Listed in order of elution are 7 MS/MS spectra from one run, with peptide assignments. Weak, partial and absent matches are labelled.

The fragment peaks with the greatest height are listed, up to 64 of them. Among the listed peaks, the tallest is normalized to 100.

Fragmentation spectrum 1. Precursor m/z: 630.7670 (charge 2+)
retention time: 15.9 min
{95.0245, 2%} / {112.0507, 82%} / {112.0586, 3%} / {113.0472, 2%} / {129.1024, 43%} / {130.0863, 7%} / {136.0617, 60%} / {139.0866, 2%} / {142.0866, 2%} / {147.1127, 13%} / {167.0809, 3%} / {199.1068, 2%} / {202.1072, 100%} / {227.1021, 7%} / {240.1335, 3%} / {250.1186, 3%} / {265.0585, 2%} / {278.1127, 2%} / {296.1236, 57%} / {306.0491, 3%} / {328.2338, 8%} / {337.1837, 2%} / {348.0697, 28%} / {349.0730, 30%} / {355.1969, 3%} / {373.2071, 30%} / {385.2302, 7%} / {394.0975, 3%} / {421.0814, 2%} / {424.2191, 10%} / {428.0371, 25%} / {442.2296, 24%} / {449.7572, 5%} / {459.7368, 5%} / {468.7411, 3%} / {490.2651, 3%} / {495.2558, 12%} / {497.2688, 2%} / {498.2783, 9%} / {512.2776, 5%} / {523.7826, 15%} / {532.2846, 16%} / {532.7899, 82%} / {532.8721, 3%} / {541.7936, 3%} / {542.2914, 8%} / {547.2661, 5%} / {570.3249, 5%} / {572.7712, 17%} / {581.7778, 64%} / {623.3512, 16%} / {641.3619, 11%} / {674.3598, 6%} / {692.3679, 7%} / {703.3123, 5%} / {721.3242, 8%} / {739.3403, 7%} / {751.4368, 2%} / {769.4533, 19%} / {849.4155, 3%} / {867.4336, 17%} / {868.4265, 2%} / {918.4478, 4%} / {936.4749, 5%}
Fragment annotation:
| m/z | ion |
|---|---|
| 147.1127 | y1 |
| 373.2071 | y3 |
| 739.3403 | y6 |
| 867.4336 | y7 |
| 547.2661 | y9 2+ |
| 265.0585 | b2 |
| 394.0975 | b3 |
| 721.3242 | b6 |
| 129.1024 | y1-H2O |
| 130.0863 | y1-NH3 |
| 355.1969 | y3-H2O |
| 442.2296 | y4-H3PO4 |
| 570.3249 | y5-H3PO4 |
| 641.3619 | y6-H3PO4 |
| 769.4533 | y7-H3PO4 |
| 849.4155 | y7-H2O |
| 385.2302 | y7-H3PO4 2+ |
| 449.7572 | y8-H3PO4 2+ |
| 498.2783 | y9-H3PO4 2+ |
| 167.0809 | b2-H3PO4 |
| 296.1236 | b3-H3PO4 |
| 424.2191 | b4-H3PO4 |
| 495.2558 | b5-H3PO4 |
| 623.3512 | b6-H3PO4 |
| 703.3123 | b6-H2O |
| 581.7778 | prec-H3PO4 2+ |
| 328.2338 | internal KAK |
Ranked matches:
- S(+79.97)PEKAKS(+79.97)PEK | 0.99

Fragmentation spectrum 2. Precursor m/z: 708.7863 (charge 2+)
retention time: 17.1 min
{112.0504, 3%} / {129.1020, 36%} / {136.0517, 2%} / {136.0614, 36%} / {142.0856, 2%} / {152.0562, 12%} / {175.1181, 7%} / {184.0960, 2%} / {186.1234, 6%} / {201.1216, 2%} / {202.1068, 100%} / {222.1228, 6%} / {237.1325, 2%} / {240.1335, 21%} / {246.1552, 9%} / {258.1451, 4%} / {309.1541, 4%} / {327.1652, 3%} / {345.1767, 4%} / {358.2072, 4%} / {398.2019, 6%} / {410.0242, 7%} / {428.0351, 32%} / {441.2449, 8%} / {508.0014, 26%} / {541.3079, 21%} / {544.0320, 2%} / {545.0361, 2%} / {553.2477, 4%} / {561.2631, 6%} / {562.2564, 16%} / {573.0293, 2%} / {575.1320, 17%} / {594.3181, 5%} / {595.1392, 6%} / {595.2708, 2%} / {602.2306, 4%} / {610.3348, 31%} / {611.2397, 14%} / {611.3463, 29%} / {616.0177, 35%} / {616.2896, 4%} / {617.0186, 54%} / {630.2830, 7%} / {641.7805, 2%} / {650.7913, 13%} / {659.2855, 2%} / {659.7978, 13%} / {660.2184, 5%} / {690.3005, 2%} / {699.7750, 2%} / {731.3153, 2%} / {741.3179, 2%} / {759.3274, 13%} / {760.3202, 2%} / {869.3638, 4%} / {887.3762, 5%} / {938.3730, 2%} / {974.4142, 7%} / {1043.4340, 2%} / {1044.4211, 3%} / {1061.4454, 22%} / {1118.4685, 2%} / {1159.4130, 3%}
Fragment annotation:
| m/z | ion |
|---|---|
| 175.1181 | y1 |
| 246.1552 | y2 |
| 561.2631 | y5 |
| 1159.4130 | y10 |
| 258.1451 | b2 |
| 345.1767 | b3 |
| 630.2830 | y6-H3PO4 |
| 759.3274 | y7-H3PO4 |
| 887.3762 | y8-H3PO4 |
| 974.4142 | y9-H3PO4 |
| 1061.4454 | y10-H3PO4 |
| 595.2708 | y11-H3PO4 2+ |
| 240.1335 | b2-H2O |
| 327.1652 | b3-H2O |
| 659.7978 | prec-H3PO4 2+ |
| 699.7750 | prec-H2O 2+ |
Ranked matches:
- EKSSQES(+79.97)GEEAR | 0.95

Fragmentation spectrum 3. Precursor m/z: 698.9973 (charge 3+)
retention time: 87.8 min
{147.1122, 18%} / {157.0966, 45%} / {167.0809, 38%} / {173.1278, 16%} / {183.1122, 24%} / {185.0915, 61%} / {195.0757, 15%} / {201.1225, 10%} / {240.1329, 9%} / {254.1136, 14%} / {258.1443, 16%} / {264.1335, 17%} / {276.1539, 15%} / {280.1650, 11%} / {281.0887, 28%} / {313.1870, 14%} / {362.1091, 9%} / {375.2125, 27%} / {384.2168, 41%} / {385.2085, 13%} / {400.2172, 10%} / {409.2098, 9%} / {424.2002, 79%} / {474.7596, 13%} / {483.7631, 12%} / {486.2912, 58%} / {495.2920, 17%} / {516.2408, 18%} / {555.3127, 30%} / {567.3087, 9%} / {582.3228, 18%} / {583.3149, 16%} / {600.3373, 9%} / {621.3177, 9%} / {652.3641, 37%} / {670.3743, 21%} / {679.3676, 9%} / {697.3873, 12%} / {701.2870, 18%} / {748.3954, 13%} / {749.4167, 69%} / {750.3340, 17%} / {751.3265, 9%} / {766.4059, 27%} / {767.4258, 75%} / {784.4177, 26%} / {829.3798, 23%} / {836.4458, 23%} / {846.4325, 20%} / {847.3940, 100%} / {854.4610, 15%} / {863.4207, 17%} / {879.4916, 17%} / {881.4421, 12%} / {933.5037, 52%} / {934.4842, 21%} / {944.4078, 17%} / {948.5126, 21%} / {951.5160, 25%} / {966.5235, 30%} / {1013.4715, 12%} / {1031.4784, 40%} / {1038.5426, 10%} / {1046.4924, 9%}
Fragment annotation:
| m/z | ion |
|---|---|
| 147.1122 | y1 |
| 276.1539 | y2 |
| 486.2912 | y4 |
| 750.3340 | y6 |
| 847.3940 | y7 |
| 424.2002 | y7 2+ |
| 1031.4784 | y9 |
| 516.2408 | y9 2+ |
| 201.1225 | b2 |
| 385.2085 | b4 |
| 600.3373 | b6 |
| 697.3873 | b7 |
| 784.4177 | b8 |
| 258.1443 | y2-H2O |
| 555.3127 | y5-H3PO4 |
| 652.3641 | y6-H3PO4 |
| 749.4167 | y7-H3PO4 |
| 829.3798 | y7-H2O |
| 375.2125 | y7-H3PO4 2+ |
| 836.4458 | y8-H3PO4 |
| 933.5037 | y9-H3PO4 |
| 1013.4715 | y9-H2O |
| 183.1122 | b2-H2O |
| 280.1650 | b3-H2O |
| 495.2920 | b5-H2O |
| 582.3228 | b6-H2O |
| 766.4059 | b8-H2O |
| 879.4916 | b9-H2O |
| 966.5235 | b10-H3PO4 |
| 1046.4924 | b10-H2O |
| 483.7631 | b10-H3PO4 2+ |
| 173.1278 | a2 |
| 157.0966 | internal SP-CO |
| 167.0809 | internal SP-H2O |
| 185.0915 | internal SP |
| 281.0887 | internal LS(+79.97) |
| 313.1870 | internal PSK |
| 362.1091 | internal PPS(+79.97) |
| 400.2172 | internal SPSK |
| 701.2870 | internal PPS(+79.97)PLE |
Ranked matches:
- LSPSKSPSLS(+79.97)PSPPS(+79.97)PLEK | 0.85
- LSPSKSPS(+79.97)LSPSPPS(+79.97)PLEK | 0.10
The site of the modification is ambiguous.

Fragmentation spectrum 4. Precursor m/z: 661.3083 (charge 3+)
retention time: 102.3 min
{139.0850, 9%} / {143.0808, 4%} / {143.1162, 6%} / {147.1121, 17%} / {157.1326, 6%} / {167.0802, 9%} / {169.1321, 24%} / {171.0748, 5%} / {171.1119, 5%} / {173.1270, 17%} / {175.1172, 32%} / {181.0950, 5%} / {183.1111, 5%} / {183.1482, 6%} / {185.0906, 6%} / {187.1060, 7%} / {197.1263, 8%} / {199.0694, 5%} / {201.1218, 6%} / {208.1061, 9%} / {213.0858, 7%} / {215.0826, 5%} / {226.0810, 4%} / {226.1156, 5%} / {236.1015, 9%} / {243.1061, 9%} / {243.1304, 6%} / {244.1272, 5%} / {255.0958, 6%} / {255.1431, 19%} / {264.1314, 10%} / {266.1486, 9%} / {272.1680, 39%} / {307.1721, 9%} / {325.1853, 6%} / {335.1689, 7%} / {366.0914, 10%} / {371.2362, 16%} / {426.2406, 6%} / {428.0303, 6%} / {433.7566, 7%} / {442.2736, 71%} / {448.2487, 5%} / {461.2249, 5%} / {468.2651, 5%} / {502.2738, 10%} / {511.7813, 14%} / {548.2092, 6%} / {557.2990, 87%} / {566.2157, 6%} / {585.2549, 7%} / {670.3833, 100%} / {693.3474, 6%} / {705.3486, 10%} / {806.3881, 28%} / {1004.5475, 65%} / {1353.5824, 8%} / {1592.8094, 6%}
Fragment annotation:
| m/z | ion |
|---|---|
| 175.1172 | y1 |
| 272.1680 | y2 |
| 371.2362 | y3 |
| 442.2736 | y4 |
| 557.2990 | y5 |
| 670.3833 | y6 |
| 433.7566 | y8 2+ |
| 548.2092 | b6 |
| 255.1431 | y2-NH3 |
| 468.2651 | y9-H3PO4 2+ |
| 511.7813 | y10-H3PO4 2+ |
| 143.1162 | internal AV-CO |
| 169.1321 | internal PV-CO |
| 171.1119 | internal AV |
| 187.1060 | internal SV |
| 197.1263 | internal PV |
| 243.1061 | internal NQ |
Ranked matches:
- AGMSSNQSVSS(+79.97)PVLDAVPR | 0.95
- AGMSSNQSVS(+79.97)SPVLDAVPR | 0.05
The site of the modification is ambiguous.

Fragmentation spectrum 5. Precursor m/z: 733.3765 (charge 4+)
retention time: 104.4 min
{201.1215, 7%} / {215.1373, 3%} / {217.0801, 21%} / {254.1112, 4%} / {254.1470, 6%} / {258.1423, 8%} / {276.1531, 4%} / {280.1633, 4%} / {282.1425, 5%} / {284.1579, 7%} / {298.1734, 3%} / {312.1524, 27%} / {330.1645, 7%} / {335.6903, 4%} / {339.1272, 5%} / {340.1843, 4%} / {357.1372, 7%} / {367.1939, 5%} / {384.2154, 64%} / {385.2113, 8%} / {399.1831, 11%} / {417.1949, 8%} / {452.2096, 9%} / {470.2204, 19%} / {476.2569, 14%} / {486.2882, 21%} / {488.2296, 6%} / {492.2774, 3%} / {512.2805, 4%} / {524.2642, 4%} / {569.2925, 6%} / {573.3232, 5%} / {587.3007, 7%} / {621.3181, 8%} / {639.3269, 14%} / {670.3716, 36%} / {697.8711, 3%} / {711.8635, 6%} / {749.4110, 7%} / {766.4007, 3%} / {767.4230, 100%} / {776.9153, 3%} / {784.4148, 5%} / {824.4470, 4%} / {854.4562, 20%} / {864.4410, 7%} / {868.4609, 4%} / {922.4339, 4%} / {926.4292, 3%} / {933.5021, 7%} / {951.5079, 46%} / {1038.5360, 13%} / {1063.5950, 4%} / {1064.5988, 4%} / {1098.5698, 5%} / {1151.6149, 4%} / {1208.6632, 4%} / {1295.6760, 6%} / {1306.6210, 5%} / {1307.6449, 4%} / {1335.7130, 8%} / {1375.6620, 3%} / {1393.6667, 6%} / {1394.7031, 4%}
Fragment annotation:
| m/z | ion |
|---|---|
| 276.1531 | y2 |
| 486.2882 | y4 |
| 573.3232 | y5 |
| 670.3716 | y6 |
| 335.6903 | y6 2+ |
| 767.4230 | y7 |
| 384.2154 | y7 2+ |
| 854.4562 | y8 |
| 951.5079 | y9 |
| 476.2569 | y9 2+ |
| 1038.5360 | y10 |
| 1151.6149 | y11 |
| 1335.7130 | y13 |
| 711.8635 | y14 2+ |
| 217.0801 | b2 |
| 330.1645 | b3 |
| 417.1949 | b4 |
| 488.2296 | b5 |
| 587.3007 | b6 |
| 258.1423 | y2-H2O |
| 749.4110 | y7-H2O |
| 933.5021 | y9-H2O |
| 312.1524 | b3-H2O |
| 399.1831 | b4-H2O |
| 470.2204 | b5-H2O |
| 569.2925 | b6-H2O |
| 1098.5698 | b12-H3PO4 |
| 201.1215 | internal IS |
| 215.1373 | internal TI |
| 280.1633 | internal PSL-H2O |
| 282.1425 | internal PSP |
| 298.1734 | internal PSL |
| 340.1843 | internal PLE |
| 492.2774 | internal PPSPL |
| 524.2642 | internal PSPLE |
| 621.3181 | internal PPSPLE |
Ranked matches:
- DTISAVSGGKLS(+79.97)PSKSPSLSPSPPSPLEK | 0.70
- DTISAVSGGKLSPSKS(+79.97)PSLSPSPPSPLEK | 0.15
- DTISAVS(+79.97)GGKLSPSKSPSLSPSPPSPLEK | 0.05
- DTISAVSGGKLSPS(+79.97)KSPSLSPSPPSPLEK | 0.05
The site of the modification is ambiguous.

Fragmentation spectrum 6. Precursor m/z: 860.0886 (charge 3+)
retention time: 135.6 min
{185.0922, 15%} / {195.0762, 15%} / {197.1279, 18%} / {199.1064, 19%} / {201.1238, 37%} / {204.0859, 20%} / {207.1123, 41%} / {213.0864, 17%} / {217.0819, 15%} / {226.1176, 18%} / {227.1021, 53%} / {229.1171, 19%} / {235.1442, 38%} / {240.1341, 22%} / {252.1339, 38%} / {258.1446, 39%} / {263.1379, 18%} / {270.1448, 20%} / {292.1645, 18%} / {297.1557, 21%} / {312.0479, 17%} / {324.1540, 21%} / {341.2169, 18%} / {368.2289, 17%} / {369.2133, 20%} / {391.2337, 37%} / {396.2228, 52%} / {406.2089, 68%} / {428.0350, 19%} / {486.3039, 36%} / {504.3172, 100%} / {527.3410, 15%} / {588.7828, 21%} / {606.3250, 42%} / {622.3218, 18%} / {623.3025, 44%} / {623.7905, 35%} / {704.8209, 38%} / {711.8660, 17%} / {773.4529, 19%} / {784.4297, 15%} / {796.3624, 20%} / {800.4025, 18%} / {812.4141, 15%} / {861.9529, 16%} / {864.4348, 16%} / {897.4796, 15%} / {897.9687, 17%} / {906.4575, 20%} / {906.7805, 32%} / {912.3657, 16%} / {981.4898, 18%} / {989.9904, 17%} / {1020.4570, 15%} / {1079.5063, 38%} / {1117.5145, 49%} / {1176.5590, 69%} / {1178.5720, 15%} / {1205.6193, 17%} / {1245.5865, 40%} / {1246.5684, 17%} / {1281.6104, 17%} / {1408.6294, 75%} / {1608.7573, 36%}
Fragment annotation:
| m/z | ion |
|---|---|
| 406.2089 | y3 |
| 606.3250 | y5 |
| 1079.5063 | y9 |
| 1176.5590 | y10 |
| 588.7828 | y10 2+ |
| 263.1379 | b2 |
| 391.2337 | b3 |
| 504.3172 | b4 |
| 773.4529 | b7 |
| 258.1446 | y2-NH3 |
| 1245.5865 | y11-H3PO4 |
| 623.3025 | y11-H3PO4 2+ |
| 1408.6294 | y12-H3PO4 |
| 704.8209 | y12-H3PO4 2+ |
| 1608.7573 | y14-H3PO4 |
| 486.3039 | b4-H2O |
| 981.4898 | b18-H3PO4 2+ |
| 235.1442 | a2 |
| 199.1064 | internal PT |
| 201.1238 | internal SL |
| 217.0819 | internal TD |
| 252.1339 | internal PTA-H2O |
| 270.1448 | internal PTA |
| 292.1645 | internal YK |
| 369.2133 | internal PTAV |
Ranked matches:
- VYKLPTAVSLYS(+79.97)PTDEQSIMQK | 0.90
- VYKLPTAVS(+79.97)LYSPTDEQSIMQK | 0.10
The site of the modification is ambiguous.

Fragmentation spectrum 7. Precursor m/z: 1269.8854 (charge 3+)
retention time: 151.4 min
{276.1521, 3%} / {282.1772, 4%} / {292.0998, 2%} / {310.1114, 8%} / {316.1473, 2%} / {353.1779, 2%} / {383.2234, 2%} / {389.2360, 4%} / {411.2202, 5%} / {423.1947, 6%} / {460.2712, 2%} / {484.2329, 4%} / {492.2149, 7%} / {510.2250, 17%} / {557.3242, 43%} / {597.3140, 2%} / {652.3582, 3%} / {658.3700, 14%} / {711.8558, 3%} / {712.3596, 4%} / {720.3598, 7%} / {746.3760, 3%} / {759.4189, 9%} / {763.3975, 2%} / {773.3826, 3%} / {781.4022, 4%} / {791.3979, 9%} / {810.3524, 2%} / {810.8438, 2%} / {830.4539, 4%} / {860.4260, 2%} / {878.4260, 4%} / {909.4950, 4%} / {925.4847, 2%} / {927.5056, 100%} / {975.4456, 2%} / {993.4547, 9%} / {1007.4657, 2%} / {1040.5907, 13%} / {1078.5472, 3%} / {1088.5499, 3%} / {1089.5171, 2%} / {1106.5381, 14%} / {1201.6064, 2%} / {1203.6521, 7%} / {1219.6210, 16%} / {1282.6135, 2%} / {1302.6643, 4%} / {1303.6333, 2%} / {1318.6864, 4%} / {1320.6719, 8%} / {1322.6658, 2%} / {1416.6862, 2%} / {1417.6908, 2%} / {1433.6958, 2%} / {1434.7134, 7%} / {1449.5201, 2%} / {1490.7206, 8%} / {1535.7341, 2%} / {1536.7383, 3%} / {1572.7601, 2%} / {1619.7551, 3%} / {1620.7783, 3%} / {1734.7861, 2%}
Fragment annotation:
| m/z | ion |
|---|---|
| 276.1521 | y2 |
| 389.2360 | y3 |
| 460.2712 | y4 |
| 557.3242 | y5 |
| 658.3700 | y6 |
| 759.4189 | y7 |
| 830.4539 | y8 |
| 927.5056 | y9 |
| 1040.5907 | y10 |
| 1203.6521 | y11 |
| 1318.6864 | y12 |
| 1433.6958 | y13 |
| 1490.7206 | y14 |
| 1619.7551 | y15 |
| 1734.7861 | y16 |
| 310.1114 | b3 |
| 423.1947 | b4 |
| 510.2250 | b5 |
| 720.3598 | b7 |
| 791.3979 | b8 |
| 878.4260 | b9 |
| 993.4547 | b10 |
| 1106.5381 | b11 |
| 1219.6210 | b12 |
| 1320.6719 | b13 |
| 1434.7134 | b14 |
| 909.4950 | y9-H2O |
| 292.0998 | b3-H2O |
| 492.2149 | b5-H2O |
| 773.3826 | b8-H2O |
| 860.4260 | b9-H2O |
| 975.4456 | b10-H2O |
| 1201.6064 | b12-H2O |
| 1302.6643 | b13-H2O |
| 1416.6862 | b14-H2O |
| 1417.6908 | b14-NH3 |
| 763.3975 | a8 |
| 1078.5472 | a11 |
| 282.1772 | internal PLA |
| 316.1473 | internal DLS |
| 383.2234 | internal LPAT |
| 411.2202 | internal PALE |
| 484.2329 | internal PLASD |
| 597.3140 | internal PLASDI |
Ranked matches:
- GHDLSPLASDILTNTS(+79.97)GS(+79.97)M(+15.99)DEGDDYLPATTPALEK | 0.75
- GHDLSPLASDILTNT(+79.97)S(+79.97)GSM(+15.99)DEGDDYLPATTPALEK | 0.10
- GHDLSPLASDILTNT(+79.97)SGS(+79.97)M(+15.99)DEGDDYLPATTPALEK | 0.10
The site of the modification is ambiguous.

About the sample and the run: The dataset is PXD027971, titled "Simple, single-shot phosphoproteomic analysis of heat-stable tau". The study's record names Macaca mulatta and Rattus norvegicus. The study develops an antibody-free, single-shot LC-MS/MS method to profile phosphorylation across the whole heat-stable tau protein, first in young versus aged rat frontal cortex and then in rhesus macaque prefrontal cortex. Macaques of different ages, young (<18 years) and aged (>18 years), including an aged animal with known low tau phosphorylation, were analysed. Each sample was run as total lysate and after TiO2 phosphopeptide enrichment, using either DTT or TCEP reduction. The sample: material: dorsolateral prefrontal cortex; time: 28.6 years of age; age group: aged; extract: heat-stable fraction, TiO2 phosphopeptide enrichment. Peptides were produced with trypsin as the protease. MS/MS acquired on Q Exactive.